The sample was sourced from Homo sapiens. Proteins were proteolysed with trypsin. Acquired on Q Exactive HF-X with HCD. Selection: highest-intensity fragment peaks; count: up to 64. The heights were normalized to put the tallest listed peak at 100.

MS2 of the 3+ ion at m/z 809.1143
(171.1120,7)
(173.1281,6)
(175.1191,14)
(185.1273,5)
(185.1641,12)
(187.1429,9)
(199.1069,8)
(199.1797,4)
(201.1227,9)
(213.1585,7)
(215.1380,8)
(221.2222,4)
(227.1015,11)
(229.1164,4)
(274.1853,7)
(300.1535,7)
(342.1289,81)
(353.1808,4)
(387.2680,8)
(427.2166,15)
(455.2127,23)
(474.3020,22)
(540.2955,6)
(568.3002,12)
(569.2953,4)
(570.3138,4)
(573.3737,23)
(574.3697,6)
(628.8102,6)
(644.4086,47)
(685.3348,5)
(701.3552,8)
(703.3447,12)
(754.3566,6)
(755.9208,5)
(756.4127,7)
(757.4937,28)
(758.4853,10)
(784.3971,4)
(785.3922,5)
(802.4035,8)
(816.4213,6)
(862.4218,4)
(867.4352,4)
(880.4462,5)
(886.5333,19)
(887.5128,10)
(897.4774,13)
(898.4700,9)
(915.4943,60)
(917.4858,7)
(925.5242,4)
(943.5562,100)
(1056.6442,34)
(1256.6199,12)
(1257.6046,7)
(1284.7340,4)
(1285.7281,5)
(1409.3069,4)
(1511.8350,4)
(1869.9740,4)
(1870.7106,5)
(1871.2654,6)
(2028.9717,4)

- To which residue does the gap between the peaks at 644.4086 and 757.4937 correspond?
  Gap 113.0851: leucine or isoleucine (L/I), residue mass 113.0841.

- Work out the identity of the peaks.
  175.1191 y1, 274.1853 y2, 387.2680 y3, 474.3020 y4, 573.3737 y5, 644.4086 y6, 757.4937 y7, 886.5333 y8, 943.5562 y9, 1056.6442 y10, 1284.7340 y12, 755.9208 y14^2, 213.1585 b2, 570.3138 b5, 701.3552 b6, 802.4035 b7, 915.4943 b8, 1256.6199 b11, 628.8102 b11^2, 784.3971 b7-18, 785.3922 b7-17, 897.4774 b8-18, 898.4700 b8-17, 185.1641 a2, 171.1120 internal-LG, 173.1281 internal-SI-28, 185.1273 internal-IA, 187.1429 internal-TI-28, 199.1069 internal-PE-28, 201.1227 internal-SI, 215.1380 internal-TI, 227.1015 internal-PE, 229.1164 internal-LD, 300.1535 internal-LGE, 342.1289 internal-PED, 455.2127 internal-IPED, 568.3002 internal-PEDIL, 1285.7281 y12+i

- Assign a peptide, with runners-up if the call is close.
  VLDKNMTIPEDILGEIAVSIVR
Conf.: very strong, 99%

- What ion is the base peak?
  mz=943.5562; ion=y9; description=the last 9 residues (GEIAVSIVR), charge 1+

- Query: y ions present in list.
  y1, y2, y3, y4, y5, y6, y7, y8, y9, y10, y12 and y14.

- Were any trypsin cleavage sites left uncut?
  The sequence shows 1: after K4.

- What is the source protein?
  Dual specificity mitogen-activated protein kinase kinase 3 (MAP2K3, P46734), residues 154 to 175.